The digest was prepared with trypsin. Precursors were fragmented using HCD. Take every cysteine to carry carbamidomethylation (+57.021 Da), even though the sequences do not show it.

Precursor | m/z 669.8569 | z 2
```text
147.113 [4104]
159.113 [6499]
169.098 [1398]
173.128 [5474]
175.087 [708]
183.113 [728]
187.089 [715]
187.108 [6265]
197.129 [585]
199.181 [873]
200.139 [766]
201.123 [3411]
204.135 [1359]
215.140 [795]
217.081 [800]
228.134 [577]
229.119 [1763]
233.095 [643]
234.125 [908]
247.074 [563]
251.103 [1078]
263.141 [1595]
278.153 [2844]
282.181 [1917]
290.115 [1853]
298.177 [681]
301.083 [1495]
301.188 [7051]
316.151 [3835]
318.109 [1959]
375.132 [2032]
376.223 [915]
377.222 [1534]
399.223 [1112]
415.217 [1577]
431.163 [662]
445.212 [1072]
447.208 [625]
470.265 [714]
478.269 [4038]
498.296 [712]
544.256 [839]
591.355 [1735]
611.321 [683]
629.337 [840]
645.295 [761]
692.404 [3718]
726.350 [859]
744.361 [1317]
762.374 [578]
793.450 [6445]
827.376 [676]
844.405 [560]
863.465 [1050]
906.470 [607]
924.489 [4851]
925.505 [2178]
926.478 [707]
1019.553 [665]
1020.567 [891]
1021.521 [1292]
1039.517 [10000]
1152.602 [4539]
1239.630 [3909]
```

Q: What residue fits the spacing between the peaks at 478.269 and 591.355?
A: The step is 113.086; leucine or isoleucine (L/I) has residue mass 113.084 and matches it.

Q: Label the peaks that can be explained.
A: y1+ +K at 147.113, y2+ +M at 278.153, y3+ +V at 377.222, y4+ +T at 478.269, y5+ +L at 591.355, y6+ +T at 692.404, y7+ +T at 793.450, y8+ +M at 924.489, y9+ +D at 1039.517, y10+ +L at 1152.602, y11+ +S at 1239.630, b2+ +VS at 187.108, b4+ +LD at 415.217, y11-H2O++ at 611.321, b2-H2O+ at 169.098, b3-H2O+ at 282.181, a2+ at 159.113, int(SL-CO) at 173.128, int(SL-H2O) at 183.113, int(TL-H2O) at 197.129, int(SL) at 201.123, int(TL) at 215.140, int(LD) at 229.119, int(MT) at 233.095, int(DM) at 247.074, int(SLD) at 316.151

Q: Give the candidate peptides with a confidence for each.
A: VSLDMTTLTVMK
Est. probability: 0.99
Alternative assignments: none

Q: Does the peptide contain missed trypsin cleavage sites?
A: No missed sites.